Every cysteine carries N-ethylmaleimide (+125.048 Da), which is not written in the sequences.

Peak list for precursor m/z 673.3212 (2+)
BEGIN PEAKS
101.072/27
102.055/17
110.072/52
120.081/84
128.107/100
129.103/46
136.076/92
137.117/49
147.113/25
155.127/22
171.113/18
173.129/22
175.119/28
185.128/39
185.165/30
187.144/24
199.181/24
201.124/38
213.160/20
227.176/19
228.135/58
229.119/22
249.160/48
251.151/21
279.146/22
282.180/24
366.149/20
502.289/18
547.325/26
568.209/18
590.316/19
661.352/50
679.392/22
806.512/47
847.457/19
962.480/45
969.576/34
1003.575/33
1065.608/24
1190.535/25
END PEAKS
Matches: {"[Acetyl]-LCDSVAASLDGK": 0.85}
Formula: C56H92N14O22S
Theoretical neutral mass: 1344.6231 Da
Mass error: +3.5 ppm
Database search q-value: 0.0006
From protein: Signal recognition particle receptor subunit alpha homolog (SrpRalpha, Q9U5L1)
Precursor neutral mass: 1344.628 Da
Residues the ladder does not order: S4-V5, A7-G11
Fragment annotation: 128.107 is a1, 129.103 is y1-H2O, 147.113 is y1, 366.149 is b2-H2O, 568.209 is b4-H2O, 590.316 is y6, 661.352 is y7, 847.457 is y9, 962.480 is y10, 1190.535 is y11

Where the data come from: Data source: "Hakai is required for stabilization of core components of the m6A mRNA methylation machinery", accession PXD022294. Sample: Drosophila melanogaster. Recorded for this sample: strain: S2R+; material: cells; silac mix: Hakai knockdown (heavy) vs lacZ control knockdown (light), forward. Protease for the digest: trypsin. MS2 spectra: HCD, acquired on Q Exactive Plus.